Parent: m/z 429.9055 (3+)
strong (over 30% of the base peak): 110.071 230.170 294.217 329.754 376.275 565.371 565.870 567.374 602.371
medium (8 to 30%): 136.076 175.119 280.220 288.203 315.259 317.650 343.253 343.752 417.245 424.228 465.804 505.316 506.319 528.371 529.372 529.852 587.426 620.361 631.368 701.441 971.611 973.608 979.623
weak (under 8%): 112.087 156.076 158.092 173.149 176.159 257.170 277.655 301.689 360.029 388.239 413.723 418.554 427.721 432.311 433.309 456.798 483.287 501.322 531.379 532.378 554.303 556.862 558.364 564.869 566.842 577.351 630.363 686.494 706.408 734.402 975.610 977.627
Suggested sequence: [+229.1629]-LYNNHEIR, probability 0.99
Mods: a TMT 6/10/11-plex tag on the N-terminus
Chemical formula: C54[13C]4H91N16[15N]O16
Calculated monoisotopic mass: 1286.6934 Da
Cleavages seen: 7 of 7
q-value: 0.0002
Protein match: Heterogeneous nuclear ribonucleoprotein Q (Syncrip, Q7TMK9)
Measured neutral mass: 1286.695 Da
Identified fragments:
  175.12 y1
  288.20 y2
  417.25 y3
  554.30 y4
  277.66 y4^2
  343.25 b1
  506.32 b2
  620.36 b3
  734.40 b4
  158.09 y1-NH3
  427.72 b5-NH3^2
  315.26 a1
  706.41 a4
  424.23 p-NH3^3
  110.07 imm. H
  112.09 imm. R-NH3
  136.08 imm. Y
  230.17 intact tag

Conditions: The material is from Mus musculus. Sample details: strain: C57BL/6N; sex: male and female mixed in TMT set. Digestion of the proteins employed trypsin. Spectra were acquired by HCD fragmentation; the instrument was Orbitrap Exploris 240.